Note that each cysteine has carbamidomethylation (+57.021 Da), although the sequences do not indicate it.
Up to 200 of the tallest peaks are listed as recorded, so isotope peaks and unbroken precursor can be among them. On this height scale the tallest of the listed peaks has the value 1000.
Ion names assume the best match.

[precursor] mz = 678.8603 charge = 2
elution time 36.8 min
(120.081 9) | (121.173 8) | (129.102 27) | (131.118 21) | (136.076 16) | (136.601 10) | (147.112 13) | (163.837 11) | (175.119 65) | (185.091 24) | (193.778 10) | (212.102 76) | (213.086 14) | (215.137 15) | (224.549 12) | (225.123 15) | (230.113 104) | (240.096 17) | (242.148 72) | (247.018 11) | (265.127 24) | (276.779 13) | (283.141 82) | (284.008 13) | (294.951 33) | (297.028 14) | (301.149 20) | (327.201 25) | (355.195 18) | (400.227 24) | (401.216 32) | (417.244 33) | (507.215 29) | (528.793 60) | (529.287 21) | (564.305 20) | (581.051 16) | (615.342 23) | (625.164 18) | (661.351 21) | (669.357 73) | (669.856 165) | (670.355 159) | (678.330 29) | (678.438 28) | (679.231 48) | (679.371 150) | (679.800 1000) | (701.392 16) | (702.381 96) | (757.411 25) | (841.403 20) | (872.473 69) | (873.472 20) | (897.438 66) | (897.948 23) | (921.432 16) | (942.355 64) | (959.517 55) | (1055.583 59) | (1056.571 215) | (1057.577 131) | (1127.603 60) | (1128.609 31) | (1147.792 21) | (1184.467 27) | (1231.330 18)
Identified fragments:
175.119: y1
401.216: y3
615.342: y5
702.381: y6
872.473: y8
959.517: y9
1056.571: y10
528.793: y10++
1127.603: y11
564.305: y11++
230.113: b2
301.149: b3
212.102: b2-H2O
213.086: b2-NH3
283.141: b3-H2O
669.856: parent-H2O++
185.091: internal PS
215.137: internal TL
355.195: internal PSGL
670.355: parent-H2O++ iso1
873.472: y8 iso1
1057.577: y10 iso1
1128.609: y11 iso1
Top hit: QTAPSGLSTLPQ[Deamidated]R (very strong)
Modifications: deamidation on Q12 | Formula: C57H97N17O21 | Precursor error: +1.1 ppm | Explained intensity: 41% | Bond coverage: 8 of 12 | Protein: Aurora kinase B (AURKB, Q96GD4) | Residues: 15-27 | Organism: Homo sapiens | Observed mass: 1355.706 Da | Residues whose order the peaks leave open: Q1-T2, G6-L7, T9-L10, P11-Q12

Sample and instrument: Source organism: Homo sapiens. Proteolysis was carried out with trypsin. The fragmentation method was HCD.